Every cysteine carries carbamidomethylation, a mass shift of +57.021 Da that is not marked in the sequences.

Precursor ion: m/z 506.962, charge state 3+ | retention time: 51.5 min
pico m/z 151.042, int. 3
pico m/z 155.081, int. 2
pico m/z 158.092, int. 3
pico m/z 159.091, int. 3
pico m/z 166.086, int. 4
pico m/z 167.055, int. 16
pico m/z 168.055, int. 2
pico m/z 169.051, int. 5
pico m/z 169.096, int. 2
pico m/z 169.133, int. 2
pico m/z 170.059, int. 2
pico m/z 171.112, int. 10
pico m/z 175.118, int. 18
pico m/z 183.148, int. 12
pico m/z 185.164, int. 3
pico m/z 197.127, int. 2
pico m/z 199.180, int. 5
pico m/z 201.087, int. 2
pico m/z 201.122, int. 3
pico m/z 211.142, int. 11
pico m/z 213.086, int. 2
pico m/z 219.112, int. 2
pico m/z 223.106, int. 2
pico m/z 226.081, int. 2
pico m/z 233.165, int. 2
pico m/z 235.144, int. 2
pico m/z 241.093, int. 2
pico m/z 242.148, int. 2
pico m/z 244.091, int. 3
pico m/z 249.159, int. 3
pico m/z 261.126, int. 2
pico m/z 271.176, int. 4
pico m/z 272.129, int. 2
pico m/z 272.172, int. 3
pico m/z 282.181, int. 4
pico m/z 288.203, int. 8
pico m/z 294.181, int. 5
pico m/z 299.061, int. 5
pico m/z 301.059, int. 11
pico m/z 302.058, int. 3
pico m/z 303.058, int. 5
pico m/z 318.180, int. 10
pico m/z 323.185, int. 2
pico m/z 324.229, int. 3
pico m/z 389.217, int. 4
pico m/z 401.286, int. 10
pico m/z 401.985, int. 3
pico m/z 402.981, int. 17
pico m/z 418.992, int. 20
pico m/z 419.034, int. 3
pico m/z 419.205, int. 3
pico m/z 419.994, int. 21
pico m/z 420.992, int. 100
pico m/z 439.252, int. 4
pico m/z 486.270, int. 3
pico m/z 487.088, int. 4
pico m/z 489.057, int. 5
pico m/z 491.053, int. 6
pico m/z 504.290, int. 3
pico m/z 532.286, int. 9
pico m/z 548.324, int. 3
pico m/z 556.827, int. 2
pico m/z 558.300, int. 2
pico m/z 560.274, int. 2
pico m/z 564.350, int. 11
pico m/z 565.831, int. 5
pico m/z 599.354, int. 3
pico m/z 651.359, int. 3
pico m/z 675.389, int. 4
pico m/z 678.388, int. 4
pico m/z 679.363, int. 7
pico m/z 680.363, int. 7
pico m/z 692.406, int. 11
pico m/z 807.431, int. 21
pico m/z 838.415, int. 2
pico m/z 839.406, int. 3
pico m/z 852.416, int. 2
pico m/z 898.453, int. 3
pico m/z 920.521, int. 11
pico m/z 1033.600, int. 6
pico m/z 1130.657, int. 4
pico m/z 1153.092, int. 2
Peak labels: 158.092 y1-NH3+; 171.112 b2+; 175.118 y1+; 271.176 y2-NH3+; 282.181 int(APL); 288.203 y2+; 318.180 b3+; 324.229 int(PLI); 389.217 b4+; 401.286 y3+; 439.252 int(PLID); 486.270 b5+; 556.827 y9-H2O++; 564.350 y4+; 565.831 y9++; 599.354 b6+; 692.406 y5+; 807.431 y6+; 920.521 y7+; 1033.600 y8+; 1130.657 y9+
Rank 1: AVFAPLIDQYILR
Estimated probability: 99%
Modified residues: none | Molecular formula: C73H115N17O18 | Theoretical neutral mass: 1517.8606 Da | Matched intensity: 29% | Bond coverage: 11 of 12 | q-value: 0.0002 | Observed mass: 1517.864 Da | Order taken from the database: A1-V2

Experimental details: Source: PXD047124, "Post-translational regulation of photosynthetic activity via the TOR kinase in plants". Derived from Nicotiana benthamiana. Proteolysis was carried out with trypsin. Instrument and fragmentation method: Q Exactive, HCD.